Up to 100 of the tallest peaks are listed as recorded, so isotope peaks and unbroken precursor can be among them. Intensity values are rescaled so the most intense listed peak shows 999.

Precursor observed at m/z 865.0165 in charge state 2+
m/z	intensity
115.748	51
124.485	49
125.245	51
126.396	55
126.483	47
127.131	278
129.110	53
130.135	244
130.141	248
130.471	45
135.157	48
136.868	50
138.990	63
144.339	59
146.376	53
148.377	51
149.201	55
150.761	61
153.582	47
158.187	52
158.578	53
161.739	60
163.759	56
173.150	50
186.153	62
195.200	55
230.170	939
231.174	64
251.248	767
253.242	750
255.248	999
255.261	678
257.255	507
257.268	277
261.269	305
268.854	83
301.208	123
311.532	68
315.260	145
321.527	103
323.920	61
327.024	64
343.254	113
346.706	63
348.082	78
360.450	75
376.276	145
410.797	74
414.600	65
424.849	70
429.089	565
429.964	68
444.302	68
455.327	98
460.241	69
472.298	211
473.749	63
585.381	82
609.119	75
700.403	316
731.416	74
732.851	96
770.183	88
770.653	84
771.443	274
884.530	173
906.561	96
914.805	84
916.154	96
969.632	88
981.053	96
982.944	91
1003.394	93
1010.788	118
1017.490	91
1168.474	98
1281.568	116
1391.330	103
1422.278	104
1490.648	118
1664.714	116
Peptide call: [TMT6plex]-LEIDAIVNAANK[TMT6plex]
Conf.: 0.90
Molecular formula: C71[13C]8H135N17[15N]2O23; Intensity explained: 26%; Cleavages seen: 7 of 11; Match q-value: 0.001; Organism: Cyprinodon variegatus; Observed mass: 1728.018 Da
Annotation: 127.13: tag reporter, 130.14: tag reporter, 130.14: tag reporter, 230.17: intact tag, 231.17: intact tag isotope, 315.26: a1, 343.25: b1, 376.28: y1, 444.30: a2, 472.30: b2, 585.38: b3, 700.40: b4, 771.44: b5, 884.53: b6

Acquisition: The biological material was derived from Cyprinodon variegatus. Sample details: run type: fraction series; material: liver; sex: male; TMT mix: 5 ethinyl estradiol 100 ng/L pools and 5 solvent control (DMSO) pools; time: 7 days exposure. Proteolysis was carried out with trypsin. The instrument was LTQ Orbitrap Elite.